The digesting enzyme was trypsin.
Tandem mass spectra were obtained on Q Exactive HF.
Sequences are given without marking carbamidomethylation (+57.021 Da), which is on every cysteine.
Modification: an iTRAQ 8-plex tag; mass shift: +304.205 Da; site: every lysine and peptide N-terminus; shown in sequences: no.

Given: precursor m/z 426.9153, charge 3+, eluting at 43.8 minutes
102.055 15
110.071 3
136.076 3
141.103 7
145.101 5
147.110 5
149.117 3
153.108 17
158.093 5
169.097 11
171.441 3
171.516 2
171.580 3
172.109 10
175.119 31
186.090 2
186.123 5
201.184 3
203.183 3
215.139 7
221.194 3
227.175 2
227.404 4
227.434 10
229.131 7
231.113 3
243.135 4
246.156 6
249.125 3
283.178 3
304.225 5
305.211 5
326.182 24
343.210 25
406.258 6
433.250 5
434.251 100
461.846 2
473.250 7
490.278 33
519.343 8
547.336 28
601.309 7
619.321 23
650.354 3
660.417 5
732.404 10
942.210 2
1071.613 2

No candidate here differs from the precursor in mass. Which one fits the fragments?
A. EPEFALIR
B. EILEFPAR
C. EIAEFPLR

EILEFPAR, candidate B. Matches among the b and y ions: 2 for A, 10 for B and 4 for C.

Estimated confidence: secure
Assignments: 175.119 (y1+), 246.156 (y2+), 343.210 (y3+), 172.109 (y3++), 490.278 (y4+), 619.321 (y5+), 732.404 (y6+), 434.251 (b1+), 547.336 (b2+), 660.417 (b3+), 158.093 (y1-NH3+), 229.131 (y2-NH3+), 326.182 (y3-NH3+), 473.250 (y4-NH3+), 601.309 (y5-H2O+), 406.258 (a1+), 519.343 (a2+), 141.103 (int PA-CO), 169.097 (int PA), 215.139 (int LE-CO), 227.175 (int IL), 243.135 (int LE), 102.055 (immonium E), 305.211 (tag ion)